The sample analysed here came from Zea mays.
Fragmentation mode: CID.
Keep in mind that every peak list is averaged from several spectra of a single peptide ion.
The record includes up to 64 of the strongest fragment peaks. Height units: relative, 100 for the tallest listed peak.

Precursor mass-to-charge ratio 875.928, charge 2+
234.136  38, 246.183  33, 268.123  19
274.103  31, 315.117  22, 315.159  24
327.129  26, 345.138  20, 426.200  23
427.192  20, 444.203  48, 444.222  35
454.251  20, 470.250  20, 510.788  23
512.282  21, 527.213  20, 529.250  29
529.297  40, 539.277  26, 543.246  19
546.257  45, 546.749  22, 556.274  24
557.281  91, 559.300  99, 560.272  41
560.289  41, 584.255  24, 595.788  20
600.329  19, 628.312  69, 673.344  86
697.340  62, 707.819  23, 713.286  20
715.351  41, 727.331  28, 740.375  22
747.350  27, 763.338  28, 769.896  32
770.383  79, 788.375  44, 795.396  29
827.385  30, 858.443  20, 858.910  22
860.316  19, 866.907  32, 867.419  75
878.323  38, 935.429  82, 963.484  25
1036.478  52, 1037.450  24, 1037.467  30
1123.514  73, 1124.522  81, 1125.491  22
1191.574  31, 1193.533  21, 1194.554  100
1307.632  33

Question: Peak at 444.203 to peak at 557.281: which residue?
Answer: The two peaks differ by 113.078; this matches leucine or isoleucine (L/I), residue mass 113.084.

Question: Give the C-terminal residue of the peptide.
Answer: Lysine (K)

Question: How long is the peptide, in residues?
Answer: Length: 17 residues.

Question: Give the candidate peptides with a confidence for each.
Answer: VTGGEIASTFDNPESVK (prob. 99%)

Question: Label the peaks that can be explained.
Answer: 1194.554 [y11] | 559.300 [y5] | 557.281 [b6] | 673.344 [y6] | 935.429 [y8] | 1124.522 [y10 13C] | 867.419 [prec-NH3^2] | 1123.514 [y10] | 628.312 [b7] | 697.340 [b8-H2O] | 1036.478 [y9] | 444.203 [b5] | 788.375 [y7] | 715.351 [b8] | 529.297 [a6] | 1307.632 [y12] | 246.183 [y2] | 866.907 [prec-H2O^2] | 1037.467 [y9 13C] | 747.350 [y14^2] | 327.129 [internal-DNP] | 539.277 [b6-H2O] | 963.484 [b10] | 315.159 [b4] | 426.200 [b5-H2O] | 345.138 [internal-TGGE] | 600.329 [a7]

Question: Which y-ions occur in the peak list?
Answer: y2, y5, y6, y7, y8, y9, y10, y11, y12 and y14.